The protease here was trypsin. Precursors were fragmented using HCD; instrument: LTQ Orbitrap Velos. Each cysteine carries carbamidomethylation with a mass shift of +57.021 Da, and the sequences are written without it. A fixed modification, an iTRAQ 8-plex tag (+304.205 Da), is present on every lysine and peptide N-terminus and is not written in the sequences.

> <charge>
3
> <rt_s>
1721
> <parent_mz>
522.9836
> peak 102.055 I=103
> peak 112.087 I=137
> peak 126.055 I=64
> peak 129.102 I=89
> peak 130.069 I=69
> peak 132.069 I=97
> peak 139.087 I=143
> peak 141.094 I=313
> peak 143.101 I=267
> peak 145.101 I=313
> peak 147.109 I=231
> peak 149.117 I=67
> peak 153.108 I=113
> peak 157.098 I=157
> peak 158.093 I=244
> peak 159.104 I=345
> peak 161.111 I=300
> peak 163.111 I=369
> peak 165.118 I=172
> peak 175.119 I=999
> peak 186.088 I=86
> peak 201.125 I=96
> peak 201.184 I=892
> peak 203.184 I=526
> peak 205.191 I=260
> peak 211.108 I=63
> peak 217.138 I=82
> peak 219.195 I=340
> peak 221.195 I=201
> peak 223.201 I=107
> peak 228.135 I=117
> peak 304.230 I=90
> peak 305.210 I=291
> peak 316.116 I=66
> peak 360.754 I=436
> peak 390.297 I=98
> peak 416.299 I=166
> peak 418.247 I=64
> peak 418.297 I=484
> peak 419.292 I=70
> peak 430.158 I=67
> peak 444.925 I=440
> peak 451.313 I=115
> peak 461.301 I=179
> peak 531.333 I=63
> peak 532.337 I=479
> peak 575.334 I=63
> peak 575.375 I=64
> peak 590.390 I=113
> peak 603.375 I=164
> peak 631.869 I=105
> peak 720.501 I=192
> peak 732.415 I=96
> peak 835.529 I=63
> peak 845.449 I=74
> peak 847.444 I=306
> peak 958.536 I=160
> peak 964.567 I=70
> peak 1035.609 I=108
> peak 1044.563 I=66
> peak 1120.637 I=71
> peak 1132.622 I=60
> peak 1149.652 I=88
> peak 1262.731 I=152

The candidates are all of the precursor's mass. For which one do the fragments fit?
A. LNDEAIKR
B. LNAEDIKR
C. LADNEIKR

Which one? B, LNAEDIKR. b and y ions matched: 9 for A, 13 for B and 7 for C.

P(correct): 0.99
Ion assignments: {"102.055": "immonium E", "112.087": "immonium R-NH3", "158.093": "y(1)-NH3", "175.119": "y(1)", "305.210": "tag ion", "316.116": "internal-AED", "360.754": "y(3)(2+)", "390.297": "a(1)", "418.297": "b(1)", "430.158": "internal-NAED", "532.337": "b(2)", "575.334": "y(7)(2+)", "575.375": "a(3)", "590.390": "y(2)-NH3", "603.375": "b(3)", "720.501": "y(3)", "732.415": "b(4)", "835.529": "y(4)", "847.444": "b(5)", "964.567": "y(5)", "1035.609": "y(6)", "1132.622": "y(7)-NH3", "1149.652": "y(7)"}